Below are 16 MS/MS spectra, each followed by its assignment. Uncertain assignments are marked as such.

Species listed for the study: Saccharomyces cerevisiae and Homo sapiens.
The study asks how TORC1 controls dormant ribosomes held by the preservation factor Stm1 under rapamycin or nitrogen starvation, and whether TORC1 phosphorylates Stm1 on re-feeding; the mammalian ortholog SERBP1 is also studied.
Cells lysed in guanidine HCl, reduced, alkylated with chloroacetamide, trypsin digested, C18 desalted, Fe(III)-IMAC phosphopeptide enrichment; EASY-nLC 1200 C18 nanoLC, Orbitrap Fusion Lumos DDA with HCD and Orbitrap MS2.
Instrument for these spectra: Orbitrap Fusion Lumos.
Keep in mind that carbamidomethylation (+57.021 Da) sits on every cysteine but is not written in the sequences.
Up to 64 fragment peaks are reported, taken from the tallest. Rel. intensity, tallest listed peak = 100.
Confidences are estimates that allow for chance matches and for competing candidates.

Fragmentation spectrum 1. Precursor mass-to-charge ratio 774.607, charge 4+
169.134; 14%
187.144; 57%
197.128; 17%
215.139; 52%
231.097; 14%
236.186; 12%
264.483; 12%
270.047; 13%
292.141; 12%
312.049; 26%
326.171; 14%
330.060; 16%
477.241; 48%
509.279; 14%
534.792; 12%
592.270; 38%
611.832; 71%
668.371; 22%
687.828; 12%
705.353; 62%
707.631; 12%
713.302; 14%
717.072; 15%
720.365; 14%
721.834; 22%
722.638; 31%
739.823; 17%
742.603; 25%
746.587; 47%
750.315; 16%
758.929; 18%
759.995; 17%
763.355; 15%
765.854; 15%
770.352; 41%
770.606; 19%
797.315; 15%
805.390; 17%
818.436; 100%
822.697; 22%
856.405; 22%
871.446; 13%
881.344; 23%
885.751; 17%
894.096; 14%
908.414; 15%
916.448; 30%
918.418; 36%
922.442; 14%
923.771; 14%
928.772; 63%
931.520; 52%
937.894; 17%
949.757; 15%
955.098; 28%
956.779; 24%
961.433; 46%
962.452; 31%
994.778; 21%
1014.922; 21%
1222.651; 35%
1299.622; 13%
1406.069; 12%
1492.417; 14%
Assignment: unassigned

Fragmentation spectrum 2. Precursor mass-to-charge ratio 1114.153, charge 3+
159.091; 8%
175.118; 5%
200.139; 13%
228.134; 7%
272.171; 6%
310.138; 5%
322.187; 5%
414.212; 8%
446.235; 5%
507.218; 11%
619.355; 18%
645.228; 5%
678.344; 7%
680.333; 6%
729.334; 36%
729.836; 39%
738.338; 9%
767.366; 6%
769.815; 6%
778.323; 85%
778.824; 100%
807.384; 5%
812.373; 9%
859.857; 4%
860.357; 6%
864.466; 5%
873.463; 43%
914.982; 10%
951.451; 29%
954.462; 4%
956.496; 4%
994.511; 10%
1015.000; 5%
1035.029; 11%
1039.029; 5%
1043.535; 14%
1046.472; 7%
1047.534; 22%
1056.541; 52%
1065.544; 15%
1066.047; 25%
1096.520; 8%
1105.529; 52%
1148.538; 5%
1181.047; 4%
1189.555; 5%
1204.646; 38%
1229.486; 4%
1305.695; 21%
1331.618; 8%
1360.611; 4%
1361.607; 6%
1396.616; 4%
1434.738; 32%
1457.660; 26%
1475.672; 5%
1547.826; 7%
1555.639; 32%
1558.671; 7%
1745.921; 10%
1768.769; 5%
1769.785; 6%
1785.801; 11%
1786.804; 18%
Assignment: none found

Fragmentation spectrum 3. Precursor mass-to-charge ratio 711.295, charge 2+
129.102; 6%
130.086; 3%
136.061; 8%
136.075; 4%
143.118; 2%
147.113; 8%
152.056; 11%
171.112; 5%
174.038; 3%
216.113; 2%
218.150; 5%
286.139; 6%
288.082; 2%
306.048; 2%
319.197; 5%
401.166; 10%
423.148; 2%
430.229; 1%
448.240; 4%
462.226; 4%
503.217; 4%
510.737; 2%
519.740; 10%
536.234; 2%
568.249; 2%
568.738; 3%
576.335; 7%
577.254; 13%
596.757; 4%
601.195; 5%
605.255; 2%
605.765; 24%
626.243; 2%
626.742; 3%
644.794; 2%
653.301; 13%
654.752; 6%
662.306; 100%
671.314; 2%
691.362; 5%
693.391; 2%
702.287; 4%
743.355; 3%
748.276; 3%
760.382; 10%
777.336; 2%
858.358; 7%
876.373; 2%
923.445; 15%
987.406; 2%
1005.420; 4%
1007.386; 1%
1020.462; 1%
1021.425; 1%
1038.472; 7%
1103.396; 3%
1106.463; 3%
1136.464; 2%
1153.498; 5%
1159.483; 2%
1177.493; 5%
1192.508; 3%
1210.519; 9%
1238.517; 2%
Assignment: LGDDYS(ph)DKETAK, probability 99%
Matched intensity: 80%
Bonds covered: 11 of 11
Peak identities: 129.10 is y1-H2O+, 130.09 is y1-NH3+, 136.08 is imm. Y, 143.12 is a2+, 147.11 is y1+, 171.11 is b2+, 218.15 is y2+, 286.14 is b3+, 288.08 is internal GDD, 319.20 is y3+, 401.17 is b4+, 430.23 is y4-H2O+, 448.24 is y4+, 462.23 is y8-H3PO4++, 503.22 is b9-H3PO4++, 519.74 is y9-H3PO4++, 576.34 is y5+, 577.25 is y10-H3PO4++, 605.77 is y11-H3PO4++, 626.24 is y10++, 626.74 is y10++ M+1, 654.75 is y11++, 662.31 is precursor-H3PO4++, 691.36 is y6+, 702.29 is precursor-H2O++, 748.28 is b7-H3PO4+, 760.38 is y7-H3PO4+, 858.36 is y7+, 876.37 is b8-H3PO4+, 923.45 is y8-H3PO4+, 1005.42 is b9-H3PO4+, 1021.43 is y8+, 1038.47 is y9-H3PO4+, 1103.40 is b9+, 1106.46 is b10-H3PO4+, 1153.50 is y10-H3PO4+, 1177.49 is b11-H3PO4+, 1210.52 is y11-H3PO4+

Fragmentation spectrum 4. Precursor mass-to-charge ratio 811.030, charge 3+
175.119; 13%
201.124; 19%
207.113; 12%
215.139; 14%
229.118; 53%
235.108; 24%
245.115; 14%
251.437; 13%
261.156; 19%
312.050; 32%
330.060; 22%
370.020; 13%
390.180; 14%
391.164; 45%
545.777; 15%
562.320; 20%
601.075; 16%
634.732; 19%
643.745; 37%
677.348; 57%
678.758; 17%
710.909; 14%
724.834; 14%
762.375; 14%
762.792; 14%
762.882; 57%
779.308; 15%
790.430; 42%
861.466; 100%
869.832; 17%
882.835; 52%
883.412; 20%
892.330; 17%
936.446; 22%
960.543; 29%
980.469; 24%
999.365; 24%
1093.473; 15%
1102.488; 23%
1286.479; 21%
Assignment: not identified

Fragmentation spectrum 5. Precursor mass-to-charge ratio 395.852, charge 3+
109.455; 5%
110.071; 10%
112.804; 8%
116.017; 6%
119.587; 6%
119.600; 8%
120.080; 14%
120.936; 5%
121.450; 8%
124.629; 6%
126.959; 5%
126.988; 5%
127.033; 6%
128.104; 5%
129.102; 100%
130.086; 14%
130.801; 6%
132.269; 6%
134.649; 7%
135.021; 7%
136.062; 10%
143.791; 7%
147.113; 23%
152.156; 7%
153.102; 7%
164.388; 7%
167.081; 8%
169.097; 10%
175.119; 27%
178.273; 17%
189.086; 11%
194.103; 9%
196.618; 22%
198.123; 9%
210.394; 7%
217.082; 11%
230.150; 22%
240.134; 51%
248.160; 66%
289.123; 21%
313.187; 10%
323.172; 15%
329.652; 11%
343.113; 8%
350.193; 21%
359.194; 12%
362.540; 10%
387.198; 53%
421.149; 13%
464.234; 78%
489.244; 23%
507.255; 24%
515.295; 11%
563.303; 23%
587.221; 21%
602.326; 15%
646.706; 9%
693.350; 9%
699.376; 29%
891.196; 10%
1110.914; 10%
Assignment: EKT(ph)PSVSETK, probability 80%; EKTPS(ph)VSETK, probability 10%
The fragments leave the site open.
Peak identities (top candidate): 129.10 is y1-H2O+, 130.09 is y1-NH3+, 147.11 is y1+, 230.15 is a2+, 240.13 is b2-H2O+, 248.16 is y2+, 359.19 is y3-H2O+, 421.15 is b3-H2O+, 464.23 is y4+, 563.30 is y5+

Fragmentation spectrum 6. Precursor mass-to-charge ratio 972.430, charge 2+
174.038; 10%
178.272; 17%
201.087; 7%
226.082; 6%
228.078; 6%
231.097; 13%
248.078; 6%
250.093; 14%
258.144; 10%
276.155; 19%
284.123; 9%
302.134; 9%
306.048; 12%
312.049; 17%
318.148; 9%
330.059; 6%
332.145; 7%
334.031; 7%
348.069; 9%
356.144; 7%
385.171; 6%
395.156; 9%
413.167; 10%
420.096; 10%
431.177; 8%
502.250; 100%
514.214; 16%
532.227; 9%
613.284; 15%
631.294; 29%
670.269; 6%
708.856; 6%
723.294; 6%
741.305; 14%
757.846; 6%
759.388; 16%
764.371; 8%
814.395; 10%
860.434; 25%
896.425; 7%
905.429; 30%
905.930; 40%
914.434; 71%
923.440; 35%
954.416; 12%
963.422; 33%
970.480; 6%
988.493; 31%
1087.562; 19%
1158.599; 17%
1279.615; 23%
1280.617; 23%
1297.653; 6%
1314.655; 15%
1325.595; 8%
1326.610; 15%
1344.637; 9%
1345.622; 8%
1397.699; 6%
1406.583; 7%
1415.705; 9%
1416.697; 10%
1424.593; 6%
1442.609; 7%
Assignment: EATETSS(ph)AVQTKEPEEK, probability 90%; EATETS(ph)SAVQTKEPEEK, probability 5%
The fragments leave the site open.
Matched intensity: 54%
Bonds covered: 13 of 16
Peak identities (top candidate): 201.09 is b2+, 231.10 is internal TE, 258.14 is y2-H2O+, 276.16 is y2+, 284.12 is b3-H2O+, 302.13 is b3+, 332.15 is internal TET, 356.14 is internal EPE, 413.17 is b4-H2O+, 431.18 is b4+, 502.25 is y4+, 514.21 is b5-H2O+, 532.23 is b5+, 613.28 is y5-H2O+, 631.29 is y5+, 759.39 is y6+, 860.43 is y7+, 923.44 is precursor-H3PO4++, 963.42 is precursor-H2O++, 970.48 is y8-H2O+, 988.49 is y8+, 1087.56 is y9+, 1158.60 is y10+, 1314.66 is y12-H3PO4+, 1325.60 is y11+, 1344.64 is b13-H3PO4+, 1345.62 is b13-H3PO4+ M+1, 1415.71 is y13-H3PO4+, 1416.70 is y13-H3PO4+ M+1, 1424.59 is b13-H2O+, 1442.61 is b13+

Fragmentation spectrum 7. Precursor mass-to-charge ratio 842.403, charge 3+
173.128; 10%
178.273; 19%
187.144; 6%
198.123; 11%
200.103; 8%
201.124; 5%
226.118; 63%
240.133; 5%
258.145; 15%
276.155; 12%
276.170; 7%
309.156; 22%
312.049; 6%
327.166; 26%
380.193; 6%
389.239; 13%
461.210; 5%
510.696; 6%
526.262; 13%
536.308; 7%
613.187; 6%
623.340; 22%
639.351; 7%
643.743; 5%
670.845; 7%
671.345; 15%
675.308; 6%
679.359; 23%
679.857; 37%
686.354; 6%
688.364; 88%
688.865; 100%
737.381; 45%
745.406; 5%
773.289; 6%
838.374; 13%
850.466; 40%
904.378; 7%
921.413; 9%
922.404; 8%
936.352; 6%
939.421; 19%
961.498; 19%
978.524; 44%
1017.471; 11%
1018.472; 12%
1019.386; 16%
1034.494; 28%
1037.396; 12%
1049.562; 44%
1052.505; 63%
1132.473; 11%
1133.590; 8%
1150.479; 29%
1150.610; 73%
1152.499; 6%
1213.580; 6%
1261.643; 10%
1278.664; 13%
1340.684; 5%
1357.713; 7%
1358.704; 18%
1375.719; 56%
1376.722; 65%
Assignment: FKS(ph)TDNYTLPQTAQLNSFLEK, probability 70%; FKST(ph)DNYTLPQTAQLNSFLEK, probability 30%
The fragments leave the site open.
Peak identities (top candidate): 198.12 is internal PQ-CO, 200.10 is internal AQ, 226.12 is internal PQ, 258.15 is y2-H2O+, 276.16 is y2+, 276.17 is b2+, 309.16 is internal PQT-H2O, 327.17 is internal PQT, 389.24 is y3+, 526.26 is internal PQTAQ, 536.31 is y4+, 623.34 is y5+, 639.35 is internal PQTAQL, 675.31 is b6-H3PO4+, 679.36 is y12-H2O++, 679.86 is y12-NH3++, 688.36 is y12++, 688.87 is y12++ M+1, 737.38 is y6+, 773.29 is b6+, 838.37 is b14++, 850.47 is y7+, 936.35 is b7+, 939.42 is b8-H3PO4+, 961.50 is y8-NH3+, 978.52 is y8+, 1019.39 is b8-H2O+, 1037.40 is b8+, 1049.56 is y9+, 1052.51 is b9-H3PO4+, 1132.47 is b9-H2O+, 1133.59 is y10-NH3+, 1150.48 is b9+, 1150.61 is y10+, 1261.64 is y11-NH3+, 1278.66 is y11+, 1357.71 is y12-H2O+, 1358.70 is y12-NH3+, 1375.72 is y12+, 1376.72 is y12+ M+1

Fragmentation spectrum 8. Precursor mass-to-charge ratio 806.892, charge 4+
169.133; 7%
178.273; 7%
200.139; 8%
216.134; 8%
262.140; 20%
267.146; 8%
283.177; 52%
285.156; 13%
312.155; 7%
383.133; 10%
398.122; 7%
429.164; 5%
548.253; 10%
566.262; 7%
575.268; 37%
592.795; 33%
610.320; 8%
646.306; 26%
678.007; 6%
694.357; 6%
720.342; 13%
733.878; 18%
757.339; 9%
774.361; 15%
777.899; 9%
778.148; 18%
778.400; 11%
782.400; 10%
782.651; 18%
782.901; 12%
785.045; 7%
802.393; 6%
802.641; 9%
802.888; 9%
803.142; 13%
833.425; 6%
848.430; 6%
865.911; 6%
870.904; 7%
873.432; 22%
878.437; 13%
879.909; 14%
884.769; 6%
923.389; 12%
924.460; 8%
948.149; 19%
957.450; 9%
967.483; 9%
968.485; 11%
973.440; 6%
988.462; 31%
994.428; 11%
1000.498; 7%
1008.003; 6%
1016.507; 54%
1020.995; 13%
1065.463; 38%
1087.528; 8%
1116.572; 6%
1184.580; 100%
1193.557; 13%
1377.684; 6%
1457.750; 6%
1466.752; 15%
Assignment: KSS(ph)PISNEAAKPSFSFPGKPVDVQAPTDDK, probability 90%; KS(ph)SPISNEAAKPSFSFPGKPVDVQAPTDDK, probability 5%
The fragments leave the site open.
Matched intensity: 80%
Bonds covered: 16 of 29
Peak identities (top candidate): 200.14 is internal AK, 216.13 is b2+, 262.14 is y2+, 283.18 is internal PGK, 285.16 is b3-H3PO4+, 312.16 is internal PVD, 383.13 is b3+, 429.16 is internal PTDD, 566.26 is internal PSFSF, 575.27 is y5+, 592.80 is y11++, 610.32 is internal PVDVQA, 646.31 is y6+, 678.01 is y19+++, 733.88 is y14++, 757.34 is y7-NH3+, 774.36 is y7+, 782.40 is precursor-H3PO4++++, 782.65 is precursor-H3PO4++++ M+1, 782.90 is precursor-H3PO4++++ M+2, 802.39 is precursor-H2O++++, 802.64 is precursor-NH3++++, 802.89 is precursor-NH3++++ M+1, 803.14 is precursor-NH3++++ M+2, 870.90 is b16-H2O++, 873.43 is y8+, 879.91 is b16++, 923.39 is b8+, 924.46 is y17++, 948.15 is y27+++, 967.48 is b10-H3PO4+, 968.49 is b10-H3PO4+ M+1, 988.46 is y9+, 994.43 is b9+, 1016.51 is y19++, 1021.00 is b19++, 1065.46 is b10+, 1087.53 is y10+, 1184.58 is y11+, 1193.56 is b11+, 1466.75 is y14+

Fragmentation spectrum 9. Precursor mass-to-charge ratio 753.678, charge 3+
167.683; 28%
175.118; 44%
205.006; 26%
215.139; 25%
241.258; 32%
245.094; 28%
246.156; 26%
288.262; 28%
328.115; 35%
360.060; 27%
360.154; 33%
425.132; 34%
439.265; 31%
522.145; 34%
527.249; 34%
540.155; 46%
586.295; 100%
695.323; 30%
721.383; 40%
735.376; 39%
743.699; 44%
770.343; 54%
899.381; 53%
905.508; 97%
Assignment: unknown

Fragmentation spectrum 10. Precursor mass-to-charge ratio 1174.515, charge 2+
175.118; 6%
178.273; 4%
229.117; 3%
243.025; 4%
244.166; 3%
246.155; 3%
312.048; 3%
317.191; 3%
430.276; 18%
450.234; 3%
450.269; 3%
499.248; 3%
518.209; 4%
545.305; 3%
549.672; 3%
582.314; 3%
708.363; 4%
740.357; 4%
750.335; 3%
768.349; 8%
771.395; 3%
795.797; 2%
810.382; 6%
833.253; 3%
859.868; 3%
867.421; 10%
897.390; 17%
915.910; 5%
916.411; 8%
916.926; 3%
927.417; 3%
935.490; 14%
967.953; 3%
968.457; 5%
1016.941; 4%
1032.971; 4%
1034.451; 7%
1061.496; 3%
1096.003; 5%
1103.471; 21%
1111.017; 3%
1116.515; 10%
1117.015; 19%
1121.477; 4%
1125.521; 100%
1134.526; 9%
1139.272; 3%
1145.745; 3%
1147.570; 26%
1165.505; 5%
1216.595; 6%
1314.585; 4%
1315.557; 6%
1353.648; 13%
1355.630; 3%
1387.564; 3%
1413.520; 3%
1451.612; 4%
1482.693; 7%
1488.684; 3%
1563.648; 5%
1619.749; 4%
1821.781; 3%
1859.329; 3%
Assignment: SVESDLHEHS(ph)PDNLYDLAAR, probability 99%
Matched intensity: 71%
Bonds covered: 13 of 19
Peak identities: 175.12 is y1+, 229.12 is internal VE, 246.16 is y2+, 317.19 is y3+, 430.28 is y4+, 518.21 is b5+, 545.31 is y5+, 708.36 is y6+, 740.36 is a7+, 750.34 is b7-H2O+, 768.35 is b7+, 810.38 is y14-H3PO4++, 897.39 is b8+, 915.91 is y15++, 916.41 is y15++ M+1, 916.93 is y15++ M+2, 935.49 is y8+, 967.95 is y17-H3PO4++, 968.46 is y17-H3PO4++ M+1, 1016.94 is y17++, 1034.45 is b9+, 1103.47 is b10-H3PO4+, 1125.52 is precursor-H3PO4++, 1147.57 is y10+, 1165.51 is precursor-H2O++, 1216.60 is y11-H3PO4+, 1315.56 is b12-H3PO4+, 1353.65 is y12-H3PO4+, 1413.52 is b12+, 1451.61 is y12+, 1482.69 is y13-H3PO4+, 1563.65 is y13-NH3+, 1619.75 is y14-H3PO4+

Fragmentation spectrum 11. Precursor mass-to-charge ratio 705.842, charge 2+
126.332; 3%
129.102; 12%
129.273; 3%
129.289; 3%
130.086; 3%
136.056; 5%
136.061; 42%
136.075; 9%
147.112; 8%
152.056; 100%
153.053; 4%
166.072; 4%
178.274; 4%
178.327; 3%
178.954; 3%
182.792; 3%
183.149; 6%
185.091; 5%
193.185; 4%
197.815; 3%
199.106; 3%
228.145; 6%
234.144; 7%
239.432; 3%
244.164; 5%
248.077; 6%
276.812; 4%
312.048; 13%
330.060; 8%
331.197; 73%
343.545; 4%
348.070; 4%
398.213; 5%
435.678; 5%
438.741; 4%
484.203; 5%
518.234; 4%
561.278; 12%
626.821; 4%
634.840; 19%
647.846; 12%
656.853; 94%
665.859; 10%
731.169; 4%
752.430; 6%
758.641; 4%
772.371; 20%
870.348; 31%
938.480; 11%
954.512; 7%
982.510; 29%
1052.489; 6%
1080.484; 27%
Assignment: RATS(ph)YPNPLPSK, probability 75%; RAT(ph)SYPNPLPSK, probability 20%
The fragments leave the site open.
Peak identities (top candidate): 129.10 is y1-H2O+, 130.09 is y1-NH3+, 136.08 is imm. Y, 147.11 is y1+, 185.09 is internal PS, 228.15 is b2+, 234.14 is y2+, 331.20 is y3+, 398.21 is b4-H3PO4+, 435.68 is b7++, 484.20 is b8++, 561.28 is b5-H3PO4+, 656.85 is precursor-H3PO4++, 752.43 is y7+, 772.37 is b7-H3PO4+, 870.35 is b7+, 982.51 is b9-H3PO4+, 1052.49 is a9+, 1080.48 is b9+

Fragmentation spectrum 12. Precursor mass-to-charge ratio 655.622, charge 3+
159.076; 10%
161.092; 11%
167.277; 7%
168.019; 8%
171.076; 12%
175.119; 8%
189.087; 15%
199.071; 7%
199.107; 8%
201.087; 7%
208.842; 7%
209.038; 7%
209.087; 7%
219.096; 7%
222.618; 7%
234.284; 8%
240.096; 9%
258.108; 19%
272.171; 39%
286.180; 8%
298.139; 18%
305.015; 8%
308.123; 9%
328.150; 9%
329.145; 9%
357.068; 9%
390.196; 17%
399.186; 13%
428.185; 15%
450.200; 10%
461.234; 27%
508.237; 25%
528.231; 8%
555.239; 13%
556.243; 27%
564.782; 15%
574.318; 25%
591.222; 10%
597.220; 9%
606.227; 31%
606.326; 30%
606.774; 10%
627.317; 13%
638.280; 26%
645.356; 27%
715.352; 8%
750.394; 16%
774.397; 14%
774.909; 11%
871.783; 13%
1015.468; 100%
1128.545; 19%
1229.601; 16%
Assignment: STSYGAATIGS(ph)DEALANEK, probability 99%
Matched intensity: 48%
Bonds covered: 7 of 18
Peak identities: 161.09 is a2+, 171.08 is b2-H2O+, 189.09 is b2+, 201.09 is internal EA, 258.11 is b3-H2O+, 286.18 is internal ATI, 308.12 is internal SYG, 390.20 is y3+, 461.23 is y4+, 508.24 is y10-H3PO4++, 564.78 is y11-H3PO4++, 574.32 is y5+, 638.28 is b7+, 645.36 is y6+, 774.40 is y7+, 1015.47 is y10-H3PO4+, 1128.55 is y11-H3PO4+, 1229.60 is y12-H3PO4+

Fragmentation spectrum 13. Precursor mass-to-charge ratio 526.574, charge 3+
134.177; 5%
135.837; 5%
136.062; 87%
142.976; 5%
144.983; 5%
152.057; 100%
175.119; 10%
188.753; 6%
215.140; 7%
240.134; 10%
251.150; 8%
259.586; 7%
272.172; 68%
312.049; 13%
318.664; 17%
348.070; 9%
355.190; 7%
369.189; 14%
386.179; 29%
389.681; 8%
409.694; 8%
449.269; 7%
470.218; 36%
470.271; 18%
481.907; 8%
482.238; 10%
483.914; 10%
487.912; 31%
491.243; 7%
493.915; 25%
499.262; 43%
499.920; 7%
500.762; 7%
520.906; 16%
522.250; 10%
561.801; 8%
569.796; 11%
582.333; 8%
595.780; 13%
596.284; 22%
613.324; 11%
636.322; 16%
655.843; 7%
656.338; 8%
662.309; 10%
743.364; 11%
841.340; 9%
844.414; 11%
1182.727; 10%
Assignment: RNDIHTSDLSS(ph)PR, probability 90%; RNDIHTSDLS(ph)SPR, probability 5%
The fragments leave the site open.
Matched intensity: 40%
Bonds covered: 7 of 12
Peak identities (top candidate): 175.12 is y1+, 251.15 is internal IH, 272.17 is y2+, 318.66 is b5++, 369.19 is b6++, 386.18 is b3+, 470.22 is b8++, 482.24 is b4-NH3+, 491.24 is y9-H3PO4++, 493.92 is precursor-H3PO4+++, 499.26 is b4+, 636.32 is b5+, 656.34 is y6-H3PO4+, 743.36 is y7-H3PO4+, 841.34 is y7+, 844.41 is y8-H3PO4+

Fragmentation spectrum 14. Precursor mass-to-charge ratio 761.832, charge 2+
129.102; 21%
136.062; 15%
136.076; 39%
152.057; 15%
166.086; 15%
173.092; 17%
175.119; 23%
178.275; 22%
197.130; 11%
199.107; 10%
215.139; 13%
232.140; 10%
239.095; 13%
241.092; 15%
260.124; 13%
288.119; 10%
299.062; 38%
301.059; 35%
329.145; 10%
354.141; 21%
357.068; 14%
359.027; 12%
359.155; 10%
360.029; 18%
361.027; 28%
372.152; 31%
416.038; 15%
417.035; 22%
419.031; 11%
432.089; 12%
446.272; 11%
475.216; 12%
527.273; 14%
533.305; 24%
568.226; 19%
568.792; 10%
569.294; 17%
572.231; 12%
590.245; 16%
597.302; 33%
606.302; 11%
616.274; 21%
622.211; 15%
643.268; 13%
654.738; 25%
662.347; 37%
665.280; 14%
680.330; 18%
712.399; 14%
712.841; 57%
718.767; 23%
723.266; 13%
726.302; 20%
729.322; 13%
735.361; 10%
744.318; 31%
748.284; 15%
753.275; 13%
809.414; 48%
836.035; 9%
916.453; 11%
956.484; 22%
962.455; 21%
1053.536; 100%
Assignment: SGSGT(ph)PFFETSLGR, probability 95%
Matched intensity: 34%
Bonds covered: 7 of 13
Peak identities: 175.12 is y1+, 232.14 is y2+, 372.15 is b5-H3PO4+, 527.27 is y9++, 533.31 is y5+, 568.79 is y10-H3PO4++, 597.30 is y11-H3PO4++, 616.27 is b7-H3PO4+, 662.35 is y6+, 712.84 is precursor-H3PO4++, 809.41 is y7+, 956.48 is y8+, 1053.54 is y9+

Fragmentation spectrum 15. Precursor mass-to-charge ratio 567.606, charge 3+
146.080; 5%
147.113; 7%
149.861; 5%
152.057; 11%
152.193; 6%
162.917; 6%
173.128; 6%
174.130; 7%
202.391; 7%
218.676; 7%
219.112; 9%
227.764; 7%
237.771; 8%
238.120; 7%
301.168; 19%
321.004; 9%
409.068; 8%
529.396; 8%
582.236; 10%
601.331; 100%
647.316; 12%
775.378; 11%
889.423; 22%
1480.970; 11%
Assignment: no reliable match

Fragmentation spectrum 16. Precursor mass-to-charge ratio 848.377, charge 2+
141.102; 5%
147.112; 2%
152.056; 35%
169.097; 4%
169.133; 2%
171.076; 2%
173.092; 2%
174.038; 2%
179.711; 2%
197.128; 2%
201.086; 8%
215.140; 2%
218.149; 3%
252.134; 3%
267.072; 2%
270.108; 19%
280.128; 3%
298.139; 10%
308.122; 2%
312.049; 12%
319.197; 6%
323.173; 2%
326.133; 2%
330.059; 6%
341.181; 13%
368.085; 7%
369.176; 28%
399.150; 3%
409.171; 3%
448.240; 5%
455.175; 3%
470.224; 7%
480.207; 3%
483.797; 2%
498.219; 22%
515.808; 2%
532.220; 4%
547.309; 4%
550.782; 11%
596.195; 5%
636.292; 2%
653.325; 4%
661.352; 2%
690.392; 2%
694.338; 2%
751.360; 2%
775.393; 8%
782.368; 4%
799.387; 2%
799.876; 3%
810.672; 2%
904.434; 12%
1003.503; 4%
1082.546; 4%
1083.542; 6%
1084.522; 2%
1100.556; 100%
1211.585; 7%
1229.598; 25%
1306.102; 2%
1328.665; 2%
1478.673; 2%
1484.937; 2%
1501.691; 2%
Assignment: AES(ph)VEPVENNVETAK, probability 99%
Matched intensity: 66%
Bonds covered: 13 of 14
Peak identities: 147.11 is y1+, 169.13 is internal PV-CO, 173.09 is a2+, 197.13 is internal PV, 201.09 is b2+, 218.15 is y2+, 267.07 is internal S(ph)V, 270.11 is b3-H3PO4+, 319.20 is y3+, 368.09 is b3+, 369.18 is b4-H3PO4+, 448.24 is y4+, 498.22 is b5-H3PO4+, 547.31 is y5+, 550.78 is y10++, 596.20 is b5+, 653.33 is internal PVENNV, 661.35 is y6+, 694.34 is b7-H3PO4+, 775.39 is y7+, 799.39 is precursor-H3PO4++, 799.88 is precursor-H3PO4++ M+1, 904.43 is y8+, 1003.50 is y9+, 1082.55 is y10-H2O+, 1100.56 is y10+, 1211.59 is y11-H2O+, 1229.60 is y11+, 1328.67 is y12+